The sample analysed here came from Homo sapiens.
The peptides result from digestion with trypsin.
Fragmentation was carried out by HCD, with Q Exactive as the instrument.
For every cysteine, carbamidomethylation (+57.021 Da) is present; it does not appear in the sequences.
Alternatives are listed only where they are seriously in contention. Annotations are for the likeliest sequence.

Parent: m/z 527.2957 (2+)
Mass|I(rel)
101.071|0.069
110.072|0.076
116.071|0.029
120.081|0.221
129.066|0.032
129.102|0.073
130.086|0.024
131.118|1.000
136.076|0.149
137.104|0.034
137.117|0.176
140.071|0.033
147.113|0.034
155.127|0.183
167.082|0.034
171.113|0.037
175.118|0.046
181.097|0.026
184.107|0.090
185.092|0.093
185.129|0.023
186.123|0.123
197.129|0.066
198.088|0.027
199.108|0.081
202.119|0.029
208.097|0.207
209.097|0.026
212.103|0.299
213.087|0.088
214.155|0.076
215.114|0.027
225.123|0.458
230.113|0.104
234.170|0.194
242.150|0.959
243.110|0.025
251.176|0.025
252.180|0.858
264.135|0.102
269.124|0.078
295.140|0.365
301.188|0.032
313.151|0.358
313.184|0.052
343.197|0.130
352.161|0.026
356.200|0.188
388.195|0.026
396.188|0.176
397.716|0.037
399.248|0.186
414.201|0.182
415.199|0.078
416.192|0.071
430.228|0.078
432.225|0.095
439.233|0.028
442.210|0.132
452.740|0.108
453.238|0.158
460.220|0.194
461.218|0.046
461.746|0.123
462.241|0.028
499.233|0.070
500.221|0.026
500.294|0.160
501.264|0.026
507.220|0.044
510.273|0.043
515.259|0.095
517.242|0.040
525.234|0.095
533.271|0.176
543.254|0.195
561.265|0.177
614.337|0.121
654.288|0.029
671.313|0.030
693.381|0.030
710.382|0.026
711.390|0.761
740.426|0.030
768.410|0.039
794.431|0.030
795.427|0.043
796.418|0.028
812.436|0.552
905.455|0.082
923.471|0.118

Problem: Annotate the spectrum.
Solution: 155.127 [y1+ +K(+8)]; 252.180 [y2+ +P]; 399.248 [y3+ +F]; 500.294 [y4+ +T]; 614.337 [y5+ +N]; 711.390 [y6+ +P]; 356.200 [y6++]; 812.436 [y7+ +T]; 242.150 [b2+ +LQ]; 343.197 [b3+ +T]; 137.117 [y1-H2O+]; 234.170 [y2-H2O+]; 693.381 [y6-H2O+]; 794.431 [y7-H2O+]; 397.716 [y7-H2O++]; 923.471 [y8-NH3+]; 461.746 [y8-H2O++]; 462.241 [y8-NH3++]; 225.123 [b2-NH3+]; 214.155 [a2+]; 171.113 [TP-CO internal]; 181.097 [TP-H2O internal]; 184.107 [PN-CO internal]; 199.108 [TP internal]; 202.119 [QT-CO internal]; 212.103 [PN internal]; 230.113 [QT internal]; 295.140 [TPN-H2O internal]; 313.151 [TPN internal]; 414.201 [TPNT internal]; 460.220 [PNTF internal]; 101.071 [imm Q]; 120.081 [imm F]

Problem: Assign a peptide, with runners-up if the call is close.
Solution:
1. LQTPNTFPK(+8): secure

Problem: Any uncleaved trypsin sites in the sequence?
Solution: None.

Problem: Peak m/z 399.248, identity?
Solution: Identity of m/z 399.248: y3+ - the last 3 residues (FPK), charge 1+.